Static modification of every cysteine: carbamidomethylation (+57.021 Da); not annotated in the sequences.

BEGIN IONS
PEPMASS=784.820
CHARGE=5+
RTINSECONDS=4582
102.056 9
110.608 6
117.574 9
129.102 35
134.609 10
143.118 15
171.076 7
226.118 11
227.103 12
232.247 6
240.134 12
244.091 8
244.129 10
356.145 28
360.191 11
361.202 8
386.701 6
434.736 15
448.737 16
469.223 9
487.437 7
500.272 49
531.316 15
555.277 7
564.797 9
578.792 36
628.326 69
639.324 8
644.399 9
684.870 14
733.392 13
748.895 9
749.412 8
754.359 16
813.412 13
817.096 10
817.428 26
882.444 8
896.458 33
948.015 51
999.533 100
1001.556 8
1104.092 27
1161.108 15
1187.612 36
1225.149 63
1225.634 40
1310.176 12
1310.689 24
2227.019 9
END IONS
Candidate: AGPHKEIYPYVIQELRPTLN[+0.9840]ELGISTPEELGLDKV [0.45]
Precursor neutral mass: 3919.064 Da
Ion assignments: 102.056 imm(E), 226.118 b3, 227.103 int. PE, 244.129 int. DK, 356.145 int. PEE, 360.191 int. PYV, 361.202 y3, 448.737 b8^2+, 500.272 y9^2+, 531.316 y5, 578.792 b10^2+, 628.326 b11^2+, 644.399 y6, 684.870 b12^2+, 733.392 b7, 748.895 b13^2+, 813.412 b14^2+, 817.428 b21^3+, 896.458 b8, 948.015 b16^2+, 999.533 y9, 1161.108 b20^2+, 1187.612 y11, 1225.634 b21^2+, 1310.689 b23^2+

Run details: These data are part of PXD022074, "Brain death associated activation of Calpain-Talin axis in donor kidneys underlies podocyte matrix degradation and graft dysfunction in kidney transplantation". Derived from Homo sapiens. Experimental condition: run type: fraction series; material: kidney cortex biopsy, pooled; fraction: gel slice 23. Digestion: trypsin. Data were collected on Q Exactive HF.